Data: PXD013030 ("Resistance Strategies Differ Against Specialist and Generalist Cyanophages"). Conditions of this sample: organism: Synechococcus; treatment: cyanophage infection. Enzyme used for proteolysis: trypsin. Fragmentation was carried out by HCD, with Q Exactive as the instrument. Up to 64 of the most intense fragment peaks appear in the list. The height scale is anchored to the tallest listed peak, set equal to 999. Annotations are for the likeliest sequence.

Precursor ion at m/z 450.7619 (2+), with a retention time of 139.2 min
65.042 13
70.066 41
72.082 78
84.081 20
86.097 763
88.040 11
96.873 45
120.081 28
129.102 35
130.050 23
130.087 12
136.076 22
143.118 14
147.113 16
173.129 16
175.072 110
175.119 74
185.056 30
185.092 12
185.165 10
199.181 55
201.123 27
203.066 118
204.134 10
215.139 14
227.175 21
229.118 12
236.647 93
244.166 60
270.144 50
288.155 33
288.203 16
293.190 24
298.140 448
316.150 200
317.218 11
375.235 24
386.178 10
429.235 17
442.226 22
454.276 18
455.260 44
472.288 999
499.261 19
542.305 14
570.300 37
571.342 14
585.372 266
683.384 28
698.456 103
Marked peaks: {"imm(P)": 70.066, "imm(L/I)": 86.097, "a1": 88.040, "internal-SL-CO": 173.129, "a2": 175.072, "y1": 175.119, "b2-H2O": 185.056, "internal-PS": 185.092, "internal-LL-CO": 199.181, "internal-SL": 201.123, "b2": 203.066, "internal-LL": 227.175, "y4++": 236.647, "a3": 288.155, "y2": 288.203, "y5++": 293.190, "b3-H2O": 298.140, "b3": 316.150, "y3": 375.235, "b4": 429.235, "y4-H2O": 454.276, "y4-NH3": 455.260, "y4": 472.288, "y5": 585.372, "y6": 698.456}
Best match: DSLLPSIR - confident
Molecular formula: C39H69N11O13
Precursor error: +1.8 ppm
Intensity explained: 85%
Observed mass: 899.509 Da
Order not fixed by the main ion series: D1-S2